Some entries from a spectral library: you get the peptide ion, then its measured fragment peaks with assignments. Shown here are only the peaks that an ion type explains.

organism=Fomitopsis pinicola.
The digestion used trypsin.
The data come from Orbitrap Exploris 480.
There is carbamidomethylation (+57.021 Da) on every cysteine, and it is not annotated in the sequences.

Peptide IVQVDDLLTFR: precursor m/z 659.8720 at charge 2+
120.08: 3482 "immonium F"
175.12: 2043 "y1"
185.16: 9897 "a2"
200.14: 2200 "internal-VQ-CO"
213.16: 3959 "b2"
228.13: 3039 "internal-VQ"
322.19: 1454 "y2"
341.22: 3000 "b3"
423.24: 3859 "y3"
536.32: 2026 "y4"
544.79: 2857 "y9-H2O²⁺"
649.40: 4545 "y5"
764.43: 3257 "y6"
879.46: 10000 "y7"
978.53: 9447 "y8"
1088.58: 1674 "y9-H2O"
1089.56: 2300 "y9-NH3"
1106.58: 9280 "y9"
How sure: very strong

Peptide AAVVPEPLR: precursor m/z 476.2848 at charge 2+
129.11: 389 "immonium R"
143.08: 1828 "b2"
158.09: 908 "y1-NH3"
171.11: 355 "internal-AV"
171.15: 926 "internal-VV-CO"
175.12: 3033 "y1"
197.13: 1984 "internal-VP"
199.14: 465 "internal-VV"
227.10: 493 "internal-PE"
242.15: 6392 "b3"
306.18: 1770 "y5²⁺"
368.23: 1029 "y3-NH3"
385.26: 1838 "y3"
611.35: 10000 "y5"
710.42: 1538 "y6"
How sure: very strong

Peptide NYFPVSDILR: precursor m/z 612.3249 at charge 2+
120.08: 4779 "immonium F"
136.08: 3990 "immonium Y"
175.12: 1222 "y1"
250.12: 7670 "a2"
278.11: 1452 "b2"
400.24: 1399 "y7²⁺"
425.18: 2465 "b3"
603.34: 1006 "y5"
702.41: 926 "y6"
799.47: 10000 "y7"
946.54: 3605 "y8"
How sure: very strong